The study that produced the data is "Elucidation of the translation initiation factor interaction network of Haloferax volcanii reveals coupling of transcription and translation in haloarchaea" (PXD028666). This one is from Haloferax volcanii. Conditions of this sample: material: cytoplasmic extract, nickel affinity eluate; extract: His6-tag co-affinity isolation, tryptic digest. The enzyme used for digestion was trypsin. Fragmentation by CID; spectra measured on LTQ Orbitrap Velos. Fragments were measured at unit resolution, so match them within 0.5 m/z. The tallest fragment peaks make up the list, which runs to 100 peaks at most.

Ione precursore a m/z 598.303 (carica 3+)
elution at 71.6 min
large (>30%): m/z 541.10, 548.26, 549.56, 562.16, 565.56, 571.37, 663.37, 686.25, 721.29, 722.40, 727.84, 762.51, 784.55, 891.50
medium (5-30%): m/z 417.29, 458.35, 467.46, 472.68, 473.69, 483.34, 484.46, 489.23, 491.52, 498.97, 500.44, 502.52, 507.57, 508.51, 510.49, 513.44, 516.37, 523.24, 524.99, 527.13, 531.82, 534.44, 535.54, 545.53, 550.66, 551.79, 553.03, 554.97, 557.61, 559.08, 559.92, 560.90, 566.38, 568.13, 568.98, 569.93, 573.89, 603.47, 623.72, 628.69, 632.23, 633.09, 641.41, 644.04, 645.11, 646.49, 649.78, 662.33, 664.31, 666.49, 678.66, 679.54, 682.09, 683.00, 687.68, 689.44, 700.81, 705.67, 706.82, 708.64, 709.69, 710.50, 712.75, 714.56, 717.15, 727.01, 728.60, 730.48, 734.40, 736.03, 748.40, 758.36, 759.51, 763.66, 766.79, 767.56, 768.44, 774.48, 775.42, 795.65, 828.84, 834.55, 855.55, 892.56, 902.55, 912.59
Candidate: M(+15.99)IDRLEKEVDMLER (prob. 99%)
PTMs: oxidation on M1 | Molecular formula: C74H129N21O26S2 | Calculated mass: 1791.8859 Da | Taxon: Haloferax volcanii | Neutral mass: 1791.887 Da | Residues the ladder does not order: I2-D3, R4-E6, L12-R14
Fragment matches: y3 (417.29), y4 (548.26), y5 (663.37), y6 (762.51), y7 (891.50), y8^2 (510.49), y11^2 (709.69), y13^3 (549.56), b6 (774.48), b7 (902.55), y5 13C (664.31), y6 13C (763.66), b6 13C (775.42), y7 13C (892.56)